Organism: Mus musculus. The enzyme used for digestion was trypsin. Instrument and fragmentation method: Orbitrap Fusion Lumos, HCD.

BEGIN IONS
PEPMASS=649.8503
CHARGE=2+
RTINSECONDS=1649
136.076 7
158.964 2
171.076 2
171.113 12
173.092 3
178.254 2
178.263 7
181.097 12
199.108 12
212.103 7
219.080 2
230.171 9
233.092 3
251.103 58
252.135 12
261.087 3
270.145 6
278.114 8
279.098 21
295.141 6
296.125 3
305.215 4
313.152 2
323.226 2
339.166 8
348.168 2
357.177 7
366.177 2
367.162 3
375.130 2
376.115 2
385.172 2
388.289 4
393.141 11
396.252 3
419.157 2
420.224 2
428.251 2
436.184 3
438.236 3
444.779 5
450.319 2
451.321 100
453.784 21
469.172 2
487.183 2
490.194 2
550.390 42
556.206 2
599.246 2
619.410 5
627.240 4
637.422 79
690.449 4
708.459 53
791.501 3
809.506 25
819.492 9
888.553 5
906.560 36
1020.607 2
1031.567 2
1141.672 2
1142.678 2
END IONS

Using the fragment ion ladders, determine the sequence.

The neutral mass of the precursor (m/z 649.8503, 2+) is 1297.686 Da.

Reading the y ions from the C-terminus, with water plus a proton (19.018) as the start:
y1 451.321: +432.303 = K(+304.21)
y2 550.390: +99.069 = V
y3 637.422: +87.032 = S
y4 708.459: +71.037 = A
y5 809.506: +101.047 = T
y6 906.560: +97.054 = P
y7 1020.607: +114.047 = N
Whole peptide (MH+) minus the last y ion: 278.09 = a gap that could be D + Y, or M + M(+15.99)

b fragments, read from the N-terminus, starting with one proton (1.007):
b2 279.098: +278.091 = a gap that could be D + Y, or F + M, or M + M(+15.99)
b3 393.141: +114.043 = N
b4 490.194: +97.053 = P

What the steps support is {278.091}NPTASVK(+304.21); they leave the rest open.

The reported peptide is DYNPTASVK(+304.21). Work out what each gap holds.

278.091 Da is DY, whose residues add up to 278.090.
The peptide's calculated mass is 1297.684 Da.

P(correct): 99%
Peaks accounted for: 451.321 is y1; 637.422 is y3; 251.103 is a2; 708.459 is y4; 550.390 is y2; 906.560 is y6; 809.506 is y5; 279.098 is b2; 453.784 is y6^2+; 199.108 is int. PT; 171.113 is int. PT-28; 252.135 is int. PTA-18; 181.097 is int. PT-18; 393.141 is b3; 278.114 is int. YN; 136.076 is Y immonium; 212.103 is int. NP; 357.177 is int. PTAS; 270.145 is int. PTA; 295.141 is int. NPT-18; 444.779 is y6-18^2+; 619.410 is y3-18; 888.553 is y6-18; 305.215 is intact tag; 690.449 is y4-18; 396.252 is y5-18^2+; 791.501 is y5-18; 173.092 is int. TA; 261.087 is b2-18; 375.130 is b3-18; 376.115 is b3-17; 490.194 is b4; 313.152 is int. NPT; 1020.607 is y7